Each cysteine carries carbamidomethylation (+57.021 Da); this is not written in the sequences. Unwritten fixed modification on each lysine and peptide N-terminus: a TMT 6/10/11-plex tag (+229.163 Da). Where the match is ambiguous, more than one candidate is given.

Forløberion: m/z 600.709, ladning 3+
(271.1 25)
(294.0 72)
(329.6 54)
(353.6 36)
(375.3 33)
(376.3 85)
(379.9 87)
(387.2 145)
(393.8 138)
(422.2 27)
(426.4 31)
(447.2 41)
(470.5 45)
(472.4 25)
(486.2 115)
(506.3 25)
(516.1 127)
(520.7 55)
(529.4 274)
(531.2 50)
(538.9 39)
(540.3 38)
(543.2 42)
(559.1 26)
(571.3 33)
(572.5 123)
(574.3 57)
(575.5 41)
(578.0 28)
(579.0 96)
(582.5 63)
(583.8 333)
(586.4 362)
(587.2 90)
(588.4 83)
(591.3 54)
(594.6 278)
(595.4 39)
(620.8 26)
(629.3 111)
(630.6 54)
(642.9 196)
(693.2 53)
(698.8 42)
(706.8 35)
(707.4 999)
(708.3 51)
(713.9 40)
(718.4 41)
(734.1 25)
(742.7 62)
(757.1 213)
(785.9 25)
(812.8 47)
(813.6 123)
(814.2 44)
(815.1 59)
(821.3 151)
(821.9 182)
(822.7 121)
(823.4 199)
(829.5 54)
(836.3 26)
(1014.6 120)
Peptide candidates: {"KAQGQSILEVLR": 0.99}
Mods: only the fixed ones
Formula: C74[13C]8H144N20[15N]2O22
Backbone bonds with an ion: 7 of 11
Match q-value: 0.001
Species: Mus musculus
Observed mass: 1799.105 Da
Residues whose order the peaks leave open: K1-Q3, G4-Q5, S6-I7
Fragment annotation: y2-NH3 at 271.1; y3 at 387.2; b3++ at 393.8; b5++ at 486.2; y4 at 516.1; b7++ at 586.4; y5 at 629.3; b8++ at 642.9; b9++ at 707.4; b10++ at 757.1; b11++ at 813.6; y7 at 829.5; y9 at 1014.6

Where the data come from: The study covers Homo sapiens and Mus musculus. Digestion: trypsin. Method used for fragmentation: CID. Fragment tolerance: 0.5 m/z.